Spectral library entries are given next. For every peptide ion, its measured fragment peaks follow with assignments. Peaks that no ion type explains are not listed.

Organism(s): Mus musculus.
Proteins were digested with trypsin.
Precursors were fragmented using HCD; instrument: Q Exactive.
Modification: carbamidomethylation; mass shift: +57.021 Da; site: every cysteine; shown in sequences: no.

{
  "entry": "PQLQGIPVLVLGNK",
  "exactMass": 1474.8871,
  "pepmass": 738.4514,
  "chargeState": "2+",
  "MZ": [1250.768,1138.706,1137.694,1120.671,1009.635,839.536,643.408,637.365,609.371,530.331,467.260,431.260,409.280,339.203,318.177,310.212,299.172,261.157,226.118,198.124,147.112,130.086,129.102],
  "relInt": [19,11,9,10,27,58,9,16,10,12,17,23,15,28,24,13,9,15,100,17,30,18,27],
  "assignment": ["y12","y11 13C","y11","y11-NH3","y10","y8","y6","b6","a6","y5","b4","y4","int PVLV","b3","y3","int IPV","int LQG","y2","b2","a2","y1","y1-NH3","y1-H2O"]
}
Confidence: 0.99

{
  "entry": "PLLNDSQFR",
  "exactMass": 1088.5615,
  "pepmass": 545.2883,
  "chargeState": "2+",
  "MZ": [992.513,879.430,861.424,766.345,652.304,537.280,211.144,183.149,175.118,120.081,101.071,86.097,84.045],
  "relInt": [16,44,6,24,11,17,42,80,17,11,7,100,19],
  "assignment": ["y8","y7","y7-H2O","y6","y5","y4","b2","a2","y1","immonium F","immonium Q","immonium L/I","immonium Q-NH3"]
}
Confidence: 0.99